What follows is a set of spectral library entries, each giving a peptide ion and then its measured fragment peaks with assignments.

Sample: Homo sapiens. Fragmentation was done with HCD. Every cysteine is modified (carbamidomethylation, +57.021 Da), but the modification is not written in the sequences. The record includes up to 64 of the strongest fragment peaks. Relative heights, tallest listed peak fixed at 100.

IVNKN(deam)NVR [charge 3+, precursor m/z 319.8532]
-----
109.101/5
110.071/20
112.087/7 <Imm-R-NH3>
113.071/5
115.086/4
116.070/8
127.086/7
129.102/79
130.086/10
136.075/10
141.102/4
143.117/7
147.112/9
149.023/24
158.092/9 <y1-NH3>
169.097/10
175.118/48 <y1>
181.096/7
184.107/9
185.164/35 <a2>
186.123/11 <int VN-CO>
187.984/13
197.091/6
197.128/4
198.123/4
205.994/8
206.092/5
209.091/24
213.159/6 <b2>
214.117/10 <int VN>
226.118/23
230.076/4 <int N(deam)N>
243.144/9 <int NK>
259.241/5
272.171/7
274.187/11 <y2>
284.823/5
288.201/6
307.665/10 <y5-NH3 2+>
316.179/20 <y5 2+>
321.671/12
347.168/9
355.683/9
356.175/5
358.170/4 <int NKN(deam)>
364.688/19 <y6-NH3 2+>
369.199/6
371.203/5 <y3-NH3>
373.200/31 <y6 2+>
378.205/25
388.229/65 <y3>
398.249/10
414.220/9 <y7-NH3 2+>
422.733/6 <y7 2+>
457.246/11
458.244/4
485.246/5 <y4-H2O>
486.226/11 <y4-NH3>
503.256/100 <y4>
631.350/27 <y5>
641.333/6
728.365/5 <y6-NH3>
745.396/9 <y6>
756.360/9
-----
Certainty: 99%

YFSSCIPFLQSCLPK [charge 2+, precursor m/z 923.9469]
-----
129.103/3 <y1-H2O>
133.043/5 <Imm-C(cam)>
136.076/18 <Imm-Y>
147.113/2 <y1>
175.119/6
183.150/3
228.134/3
242.149/3 <int LQ>
244.093/3
244.164/10 <y2>
245.128/3 <int PF>
246.127/4
248.069/3 <int SC>
270.178/3
279.134/18
283.144/29 <a2>
307.128/15
311.137/13 <b2>
331.144/3
335.100/3 <int SSC>
343.141/3
357.175/4
358.211/2 <int IPF>
373.146/3
376.163/4
380.157/3 <b3-H2O>
391.235/5
398.171/5 <b3>
448.185/4 <int SSCI>
462.205/2
467.191/9 <b4-H2O>
486.272/5 <int PFLQ>
502.230/3
604.306/12 <y5>
606.321/3
617.240/3
684.903/4
685.403/6
718.357/3
732.369/10 <y6>
733.327/3 <int PFLQSC>
794.371/8
818.417/9
845.447/4 <y7>
846.418/12
865.565/3
907.382/4
957.425/13
961.460/3
970.510/3
1065.545/9
1070.514/4
1089.574/100 <y9>
1091.567/12
1105.298/4
1161.584/9
1185.516/4
1202.650/6 <y10>
1233.646/5
1314.583/15
1362.668/5 <y11>
1442.635/11
1449.715/11 <y12>
1536.745/10 <y13>
-----
Certainty: 99%

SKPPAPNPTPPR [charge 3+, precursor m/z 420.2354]
-----
102.054/5
110.071/19
129.102/100
130.087/7
136.077/4
147.113/8
166.062/7
171.112/12
175.119/20 <y1>
195.112/4 <int PP>
198.124/4 <b2-H2O>
199.107/9 <b2-NH3>
199.180/31
212.103/22 <int PN>
212.138/4
216.134/23 <b2>
227.175/8
251.149/13
254.150/9
266.148/25 <int PPA>
272.171/5 <y2>
276.170/4
284.165/22 <y5 2+>
289.668/6 <b6 2+>
307.153/10
324.159/7
338.179/7 <b7-NH3 2+>
342.522/16
344.846/4
346.686/4 <b7 2+>
352.192/8
364.230/4
369.224/88 <y3>
380.227/7
382.541/5
383.185/8
389.713/9 <y7 2+>
422.239/6
432.223/8
443.203/5
460.226/39
464.250/15 <b5-NH3>
470.273/16 <y4>
473.756/4 <y9 2+>
477.246/26 <int PPAPN>
481.277/33 <b5>
500.259/4
513.278/20 <y10-H2O 2+>
516.771/14
522.285/44 <y10 2+>
549.312/9 <y5-H2O>
567.325/85 <y5>
573.310/16
597.314/6
647.351/5
654.329/22
675.343/6 <b7-NH3>
681.365/11 <y6>
692.374/21 <b7>
693.386/4
760.412/6 <y7-H2O>
778.415/6 <y7>
782.390/29
946.505/7 <y9>
-----
Certainty: 98%

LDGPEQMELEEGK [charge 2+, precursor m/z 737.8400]
-----
120.081/21
126.055/7
127.087/13 <int GP-CO>
129.066/8
129.103/40 <y1-H2O>
147.113/22 <y1>
155.082/24 <int GP>
183.113/9
201.124/29 <a2>
204.135/51 <y2>
215.140/7
222.088/9
227.104/9 <int PE>
229.119/24 <b2>
240.099/23 <int EQ-H2O>
258.108/7 <int EQ>
277.086/13
284.010/25
284.125/22 <int GPE>
292.168/14
313.026/58
315.167/13 <y3-H2O>
333.176/28 <y3>
336.205/10
355.162/9 <int PEQ>
368.158/84
381.144/8
406.078/10
412.185/12 <int GPEQ>
419.724/8
444.210/9 <y4-H2O>
462.219/28 <y4>
466.956/12
468.252/9
472.277/10
516.778/12
565.305/13
575.304/27 <y5>
585.300/10
586.763/11 <y10-NH3 2+>
595.277/60 <y10 2+>
613.833/13
616.768/24
623.787/47 <y11 2+>
631.262/7
662.360/13
704.353/52 <y6>
705.344/9
710.881/7
715.351/7
809.388/10
810.388/10
835.392/100 <y7>
838.446/27
935.486/9
946.421/29 <y8-NH3>
963.459/45 <y8>
1074.484/9 <y9-H2O>
1075.464/7 <y9-NH3>
1085.510/9
1092.488/26 <y9>
1231.524/12
1246.572/28 <y11>
1361.602/13 <y12>
-----
Certainty: 90%

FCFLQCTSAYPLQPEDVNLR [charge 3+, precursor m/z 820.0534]
-----
101.071/5 <Imm-Q>
120.081/12 <Imm-F>
133.043/4 <Imm-C(cam)>
136.076/28 <Imm-Y>
145.675/3
152.790/3
175.119/6 <y1>
183.149/29 <int PL-CO>
211.144/20 <int PL>
227.103/3 <int PE>
228.171/4
242.151/6 <int LQ>
308.104/17 <b2>
339.201/22 <int PLQ>
421.720/6 <y7 2+>
455.172/11 <b3>
468.321/4
476.745/5 <y8-H2O 2+>
501.310/18 <y4>
502.320/5
568.262/5 <b4>
616.339/5 <y5>
696.320/5 <b5>
745.381/4 <y6>
842.436/100 <y7>
953.453/11 <y8-NH3>
970.489/15 <y8>
996.682/4
1018.278/4
1083.574/5 <y9>
1092.581/4
1128.739/4
1180.638/23 <y10>
1182.628/4
1189.151/4
1475.122/4
1720.458/5
1815.271/4
-----
Certainty: 99%